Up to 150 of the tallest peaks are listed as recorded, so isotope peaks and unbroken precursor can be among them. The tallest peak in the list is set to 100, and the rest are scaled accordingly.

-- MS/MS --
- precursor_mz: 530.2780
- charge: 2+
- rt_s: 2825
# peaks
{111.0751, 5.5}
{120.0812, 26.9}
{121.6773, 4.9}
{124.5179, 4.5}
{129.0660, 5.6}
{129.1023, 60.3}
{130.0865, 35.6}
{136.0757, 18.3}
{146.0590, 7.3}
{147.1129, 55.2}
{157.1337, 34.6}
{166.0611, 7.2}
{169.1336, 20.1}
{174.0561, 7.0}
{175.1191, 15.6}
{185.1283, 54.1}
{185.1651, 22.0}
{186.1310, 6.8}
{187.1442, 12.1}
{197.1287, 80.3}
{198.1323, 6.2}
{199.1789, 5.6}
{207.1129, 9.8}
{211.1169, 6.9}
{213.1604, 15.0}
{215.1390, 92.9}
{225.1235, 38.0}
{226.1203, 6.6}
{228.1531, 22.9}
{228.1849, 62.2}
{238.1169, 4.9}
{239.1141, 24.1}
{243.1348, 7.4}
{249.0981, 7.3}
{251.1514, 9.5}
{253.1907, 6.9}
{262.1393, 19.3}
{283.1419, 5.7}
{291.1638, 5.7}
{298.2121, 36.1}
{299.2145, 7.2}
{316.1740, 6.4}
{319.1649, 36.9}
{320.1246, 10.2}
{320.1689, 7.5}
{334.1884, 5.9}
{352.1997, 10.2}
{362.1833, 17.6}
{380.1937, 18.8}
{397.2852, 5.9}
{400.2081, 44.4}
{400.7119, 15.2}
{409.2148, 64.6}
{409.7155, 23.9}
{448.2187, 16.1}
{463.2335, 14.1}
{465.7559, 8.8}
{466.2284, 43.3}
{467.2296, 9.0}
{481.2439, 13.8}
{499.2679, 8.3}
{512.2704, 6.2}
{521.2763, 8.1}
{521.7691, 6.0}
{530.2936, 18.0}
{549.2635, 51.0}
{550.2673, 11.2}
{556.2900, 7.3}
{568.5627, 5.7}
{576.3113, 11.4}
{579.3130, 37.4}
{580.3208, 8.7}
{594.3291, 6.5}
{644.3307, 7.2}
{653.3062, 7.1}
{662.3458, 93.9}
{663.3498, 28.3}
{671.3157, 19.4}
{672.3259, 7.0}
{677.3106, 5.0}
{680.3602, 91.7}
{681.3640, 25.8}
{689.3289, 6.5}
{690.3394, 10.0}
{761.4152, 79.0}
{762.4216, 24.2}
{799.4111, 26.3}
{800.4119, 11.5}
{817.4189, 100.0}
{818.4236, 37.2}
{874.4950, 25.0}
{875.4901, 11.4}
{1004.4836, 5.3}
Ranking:
- [+42.0106]-SLHTLFGDK (90%)
Modifications: acetylation on the N-terminus
Chemical formula: C48H74N12O15
Precursor error: +1.7 ppm
Bonds covered: 8 of 8
Source protein: Albumin (ALB, P02768)
Residues: 89-97
Neutral mass: 1058.541 Da
Order not fixed by the main ion series: none
Marked peaks:
- y7, 817.4189
- y6-H2O, 662.3458
- a2, 215.1390
- y6, 680.3602
- y7++, 409.2148
- y1-H2O, 129.1023
- y1, 147.1129
- y7-H2O++, 400.2081
- y4, 466.2284
- b2-H2O, 225.1235
- y5, 579.3130
- y7 isotope, 818.4236
- y3, 319.1649
- y1-NH3, 130.0865
- y6-H2O isotope, 663.3498
- imm. F, 120.0812
- y7-H2O, 799.4111
- y6 isotope, 681.3640
- internal HT, 239.1141
- y7++ isotope, 409.7155
- y2, 262.1393
- b3, 380.1937
- b3-H2O, 362.1833
- y4-H2O, 448.2187
- y7-H2O++ isotope, 400.7119
- b4-H2O, 463.2335
- b4, 481.2439
- y7-H2O isotope, 800.4119
- b5-H2O, 576.3113
- a3, 352.1997
- internal FGD, 320.1246
- internal LH, 251.1514
- y4 isotope, 467.2296
- y8++, 465.7559
- y5 isotope, 580.3208
- internal HTLF, 499.2679
- parent-H2O++, 521.2763
- y3 isotope, 320.1689
- b2, 243.1348
- internal HT-CO, 211.1169
- b5, 594.3291
- parent-NH3++, 521.7691

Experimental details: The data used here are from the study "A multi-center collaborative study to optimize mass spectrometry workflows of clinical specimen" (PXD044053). The specimen is from Homo sapiens. Cleavage enzyme: trypsin. The fragmentation method was HCD.